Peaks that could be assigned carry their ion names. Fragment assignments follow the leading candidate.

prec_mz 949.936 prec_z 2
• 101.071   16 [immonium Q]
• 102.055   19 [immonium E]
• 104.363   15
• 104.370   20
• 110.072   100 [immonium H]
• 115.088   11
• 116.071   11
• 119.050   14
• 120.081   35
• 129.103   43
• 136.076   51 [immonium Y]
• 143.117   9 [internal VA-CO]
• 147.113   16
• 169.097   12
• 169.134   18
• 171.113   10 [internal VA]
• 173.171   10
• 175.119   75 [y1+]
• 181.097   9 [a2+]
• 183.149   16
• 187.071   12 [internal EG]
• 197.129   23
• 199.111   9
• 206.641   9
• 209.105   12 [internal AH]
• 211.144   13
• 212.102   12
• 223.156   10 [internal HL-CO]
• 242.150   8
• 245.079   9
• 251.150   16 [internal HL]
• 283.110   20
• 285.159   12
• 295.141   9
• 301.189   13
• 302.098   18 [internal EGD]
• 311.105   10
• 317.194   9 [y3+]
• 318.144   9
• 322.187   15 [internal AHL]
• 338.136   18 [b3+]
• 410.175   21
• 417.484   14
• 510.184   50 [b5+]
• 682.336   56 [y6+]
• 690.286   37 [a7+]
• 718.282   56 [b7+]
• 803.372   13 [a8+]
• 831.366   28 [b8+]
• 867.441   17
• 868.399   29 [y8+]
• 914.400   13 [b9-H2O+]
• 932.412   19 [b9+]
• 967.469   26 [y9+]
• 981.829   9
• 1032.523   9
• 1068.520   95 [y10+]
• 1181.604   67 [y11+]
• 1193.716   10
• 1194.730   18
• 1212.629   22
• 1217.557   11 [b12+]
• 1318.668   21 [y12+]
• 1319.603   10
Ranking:
  [Gln->pyro-Glu]-QPEGDAHLTVADMAYAAR (99%)
Mods: cyclisation to pyroglutamate on the N-terminus
Bond coverage: 10 of 17
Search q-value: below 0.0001
Measured neutral mass: 1897.857 Da

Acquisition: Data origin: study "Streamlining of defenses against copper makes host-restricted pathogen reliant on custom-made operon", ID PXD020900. In terms of species, the sample is from Bordetella bronchiseptica. The sample: material: cells; medium: Stainer-Scholte medium. The protease used was trypsin. Data acquired on Q Exactive.